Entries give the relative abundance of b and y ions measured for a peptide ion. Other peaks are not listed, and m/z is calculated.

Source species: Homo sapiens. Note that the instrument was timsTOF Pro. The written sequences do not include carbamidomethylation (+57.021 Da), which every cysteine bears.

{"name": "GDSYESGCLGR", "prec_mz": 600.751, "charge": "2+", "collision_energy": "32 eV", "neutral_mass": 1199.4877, "peakList": [[345.224, 69, "y3"], [562.277, 78, "y5"], [649.309, 64, "y6"], [778.351, 100, "y7"], [941.415, 45, "y8"], [1028.447, 80, "y9"]]}

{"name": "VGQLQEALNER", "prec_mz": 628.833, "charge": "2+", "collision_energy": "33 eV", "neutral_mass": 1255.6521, "peakList": [[398.240, 88, "b4"], [526.298, 100, "b5"], [531.289, 44, "y4"], [602.326, 67, "y5"], [731.368, 44, "y6"], [859.427, 61, "y7"], [953.505, 47, "b9"], [972.511, 52, "y8"], [1157.591, 70, "y10"]]}

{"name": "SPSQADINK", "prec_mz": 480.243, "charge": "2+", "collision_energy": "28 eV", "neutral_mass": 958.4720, "peakList": [[261.156, 93, "y2"], [374.240, 7, "y3"], [489.267, 77, "y4"], [560.304, 77, "y5"], [586.247, 35, "b6"], [688.362, 28, "y6"], [775.394, 100, "y7"]]}